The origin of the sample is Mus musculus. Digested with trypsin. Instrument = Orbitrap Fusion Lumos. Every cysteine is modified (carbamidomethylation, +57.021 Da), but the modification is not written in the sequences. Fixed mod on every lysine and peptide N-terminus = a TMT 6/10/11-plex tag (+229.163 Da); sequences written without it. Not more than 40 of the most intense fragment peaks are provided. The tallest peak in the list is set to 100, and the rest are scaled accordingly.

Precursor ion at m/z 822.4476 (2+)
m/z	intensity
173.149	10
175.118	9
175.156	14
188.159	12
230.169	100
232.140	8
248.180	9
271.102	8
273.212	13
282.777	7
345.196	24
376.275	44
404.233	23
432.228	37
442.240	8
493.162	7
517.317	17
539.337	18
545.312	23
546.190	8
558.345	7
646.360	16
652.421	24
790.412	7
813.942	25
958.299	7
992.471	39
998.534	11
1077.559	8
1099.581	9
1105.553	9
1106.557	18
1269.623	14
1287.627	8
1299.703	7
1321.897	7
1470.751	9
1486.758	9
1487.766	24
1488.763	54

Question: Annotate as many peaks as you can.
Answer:
- intact tag, 230.17
- y1, 376.28
- b8, 992.47
- b2, 432.23
- y3, 652.42
- b1, 345.20
- a2, 404.23
- b3, 545.31
- y2, 539.34
- a3, 517.32
- b4, 646.36
- y7, 998.53
- y8, 1099.58
- b9, 1105.55
- a9, 1077.56
- y10, 1299.70
- b6, 790.41

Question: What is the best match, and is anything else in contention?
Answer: DSLTGSSDLYK, 99%

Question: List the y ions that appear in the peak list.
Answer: y1, y2, y3, y7, y8 and y10.

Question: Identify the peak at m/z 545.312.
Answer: Identity of m/z 545.312: b3 - the first 3 residues (DSL), charge 1+.

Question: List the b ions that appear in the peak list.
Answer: b1, b2, b3, b4, b6, b8 and b9.